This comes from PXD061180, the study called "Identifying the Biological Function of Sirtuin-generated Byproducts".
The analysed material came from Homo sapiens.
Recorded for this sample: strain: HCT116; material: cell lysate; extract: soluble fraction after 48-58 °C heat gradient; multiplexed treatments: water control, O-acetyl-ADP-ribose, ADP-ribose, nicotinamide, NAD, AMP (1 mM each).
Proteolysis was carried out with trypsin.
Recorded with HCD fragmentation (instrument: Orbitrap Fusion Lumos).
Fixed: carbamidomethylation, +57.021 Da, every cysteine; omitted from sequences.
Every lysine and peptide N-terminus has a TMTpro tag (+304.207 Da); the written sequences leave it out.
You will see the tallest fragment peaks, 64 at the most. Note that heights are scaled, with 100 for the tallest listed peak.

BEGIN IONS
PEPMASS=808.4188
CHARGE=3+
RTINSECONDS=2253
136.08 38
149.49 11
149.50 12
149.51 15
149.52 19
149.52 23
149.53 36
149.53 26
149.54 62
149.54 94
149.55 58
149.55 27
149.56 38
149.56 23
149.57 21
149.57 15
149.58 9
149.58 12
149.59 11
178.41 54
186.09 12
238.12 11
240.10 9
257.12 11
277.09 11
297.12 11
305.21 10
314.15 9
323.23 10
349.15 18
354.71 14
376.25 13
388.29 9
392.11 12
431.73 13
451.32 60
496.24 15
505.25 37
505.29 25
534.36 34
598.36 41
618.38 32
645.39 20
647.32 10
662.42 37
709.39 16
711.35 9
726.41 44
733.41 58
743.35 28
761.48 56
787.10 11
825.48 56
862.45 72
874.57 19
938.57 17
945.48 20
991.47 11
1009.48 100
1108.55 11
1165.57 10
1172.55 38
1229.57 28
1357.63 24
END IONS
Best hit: AELDEM[Oxidation]YGQQIVQM[Oxidation]K
Chance of being right: 99%
Modified residues: oxidation on M6 and oxidation on M14; Elemental formula: C92[13C]14H173N21[15N]4O34S2; Explained intensity: 53%; Bonds covered: 14 of 14; Taxon: Homo sapiens; Observed mass: 2422.235 Da
Matched peaks: 136.08 Y immonium, 305.21 intact tag, 314.15 internal-GQQ, 349.15 internal-YGQ, 376.25 b1, 392.11 internal-DEM[Oxidation], 451.32 y1, 505.29 b2, 534.36 y2-CH4SO, 598.36 y2, 618.38 b3, 662.42 y3-CH4SO, 709.39 y3-NH3, 726.41 y3, 733.41 b4, 761.48 y4-CH4SO, 825.48 y4, 862.45 b5, 874.57 y5-CH4SO, 938.57 y5, 945.48 b6-CH4SO, 991.47 b6-H2O, 1009.48 b6, 1108.55 b7-CH4SO, 1165.57 b8-CH4SO, 1172.55 b7, 1229.57 b8, 1357.63 b9